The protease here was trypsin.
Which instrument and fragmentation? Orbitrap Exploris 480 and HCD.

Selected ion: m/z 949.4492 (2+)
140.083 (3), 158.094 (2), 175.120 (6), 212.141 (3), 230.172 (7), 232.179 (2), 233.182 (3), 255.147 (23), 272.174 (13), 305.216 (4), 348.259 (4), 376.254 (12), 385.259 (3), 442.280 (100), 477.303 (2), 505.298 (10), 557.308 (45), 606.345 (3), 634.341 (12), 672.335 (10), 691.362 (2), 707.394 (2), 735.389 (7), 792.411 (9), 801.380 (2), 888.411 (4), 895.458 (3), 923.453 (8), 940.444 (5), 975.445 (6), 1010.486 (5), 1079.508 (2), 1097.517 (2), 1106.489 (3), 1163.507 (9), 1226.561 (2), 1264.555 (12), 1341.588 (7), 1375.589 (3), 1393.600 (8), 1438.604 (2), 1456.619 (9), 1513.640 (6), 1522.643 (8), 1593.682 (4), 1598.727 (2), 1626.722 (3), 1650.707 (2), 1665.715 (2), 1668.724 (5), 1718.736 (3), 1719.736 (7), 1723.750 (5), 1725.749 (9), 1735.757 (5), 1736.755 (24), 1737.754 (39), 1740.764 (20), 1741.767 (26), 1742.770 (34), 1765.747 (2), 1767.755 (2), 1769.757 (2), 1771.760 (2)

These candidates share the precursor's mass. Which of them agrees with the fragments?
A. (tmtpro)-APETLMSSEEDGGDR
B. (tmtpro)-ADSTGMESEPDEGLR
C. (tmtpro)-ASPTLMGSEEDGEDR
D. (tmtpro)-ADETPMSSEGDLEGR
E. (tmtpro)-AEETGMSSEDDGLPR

E, i.e. (tmtpro)-AEETGMSSEDDGLPR. b and y ions matched: 4 for A, 4 for B, 4 for C, 4 for D and 27 for E.

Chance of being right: 99%
Interpreted peaks: {"158.094": "y1-NH3", "175.120": "y1", "255.147": "y2-NH3", "272.174": "y2", "305.216": "whole tag", "348.259": "a1", "376.254": "b1", "385.259": "y3", "442.280": "y4", "477.303": "a2", "505.298": "b2", "557.308": "y5", "606.345": "a3", "634.341": "b3", "672.335": "y6", "707.394": "a4", "735.389": "b4", "792.411": "b5", "801.380": "y7", "888.411": "y8", "895.458": "a6", "923.453": "b6", "940.444": "precursor-H2O^2", "975.445": "y9", "1010.486": "b7", "1079.508": "b8-H2O", "1097.517": "b8", "1106.489": "y10", "1163.507": "y11", "1226.561": "b9", "1264.555": "y12", "1341.588": "b10", "1375.589": "y13-H2O", "1393.600": "y13", "1438.604": "b11-H2O", "1456.619": "b11", "1513.640": "b12", "1522.643": "y14", "1598.727": "a13", "1626.722": "b13"}